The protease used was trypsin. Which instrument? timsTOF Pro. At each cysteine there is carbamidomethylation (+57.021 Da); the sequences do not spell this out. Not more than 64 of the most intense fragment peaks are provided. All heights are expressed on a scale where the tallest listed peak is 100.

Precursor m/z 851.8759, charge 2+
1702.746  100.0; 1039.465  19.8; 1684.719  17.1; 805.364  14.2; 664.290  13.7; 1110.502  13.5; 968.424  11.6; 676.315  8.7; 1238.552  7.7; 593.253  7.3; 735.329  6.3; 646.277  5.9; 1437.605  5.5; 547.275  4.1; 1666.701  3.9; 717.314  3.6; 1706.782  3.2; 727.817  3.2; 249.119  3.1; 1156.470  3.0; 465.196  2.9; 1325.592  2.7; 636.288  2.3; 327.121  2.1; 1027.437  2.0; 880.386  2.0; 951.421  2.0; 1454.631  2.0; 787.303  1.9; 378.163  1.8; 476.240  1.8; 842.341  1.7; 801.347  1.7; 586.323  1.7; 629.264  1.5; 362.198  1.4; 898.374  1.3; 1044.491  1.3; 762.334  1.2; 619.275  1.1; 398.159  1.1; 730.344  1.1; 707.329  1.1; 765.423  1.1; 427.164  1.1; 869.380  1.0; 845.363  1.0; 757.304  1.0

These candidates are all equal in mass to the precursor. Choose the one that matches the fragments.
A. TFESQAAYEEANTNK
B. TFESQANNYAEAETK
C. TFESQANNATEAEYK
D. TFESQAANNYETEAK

A

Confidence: 99%
Labelled peaks: [(362.198, "y_3"), (476.240, "y_4"), (547.275, "y_5"), (676.315, "y_6"), (805.364, "y_7"), (968.424, "y_8"), (1039.465, "y_9"), (1110.502, "y_10"), (1238.552, "y_11"), (1325.592, "y_12"), (1454.631, "y_13"), (727.817, "y_13++"), (801.347, "y_14++"), (249.119, "b_2"), (378.163, "b_3"), (465.196, "b_4"), (593.253, "b_5"), (664.290, "b_6"), (735.329, "b_7"), (898.374, "b_8"), (1027.437, "b_9"), (1156.470, "b_10"), (951.421, "y_8-NH3"), (1437.605, "y_13-NH3"), (646.277, "b_6-H2O"), (717.314, "b_7-H2O"), (880.386, "b_8-H2O"), (707.329, "a_7"), (1702.746, "prec")]